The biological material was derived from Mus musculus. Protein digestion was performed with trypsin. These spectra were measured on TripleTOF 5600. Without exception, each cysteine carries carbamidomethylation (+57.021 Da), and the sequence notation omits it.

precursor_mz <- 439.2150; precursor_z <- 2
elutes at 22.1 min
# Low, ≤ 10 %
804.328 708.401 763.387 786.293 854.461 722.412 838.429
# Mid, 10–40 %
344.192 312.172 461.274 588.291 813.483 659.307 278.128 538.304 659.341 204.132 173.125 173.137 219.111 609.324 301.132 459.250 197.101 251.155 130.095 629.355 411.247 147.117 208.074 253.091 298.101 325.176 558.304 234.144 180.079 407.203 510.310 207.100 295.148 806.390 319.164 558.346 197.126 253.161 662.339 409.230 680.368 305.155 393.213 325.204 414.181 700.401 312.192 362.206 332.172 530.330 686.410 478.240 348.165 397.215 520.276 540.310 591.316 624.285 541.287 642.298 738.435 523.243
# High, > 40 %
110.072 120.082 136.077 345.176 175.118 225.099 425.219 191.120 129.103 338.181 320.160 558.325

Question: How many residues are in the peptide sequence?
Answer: It contains 7 residues.

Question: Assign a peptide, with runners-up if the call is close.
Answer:
  AFAEFHR: fairly confident, 90%

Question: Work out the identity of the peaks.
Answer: 110.072 = immonium H | 120.082 = immonium F | 175.118 = y1 | 191.120 = a2 | 312.172 = y2 | 588.291 = y4 | 219.111 = b2 | 459.250 = y3 | 295.148 = y2-NH3 | 806.390 = y6 | 642.298 = y5-NH3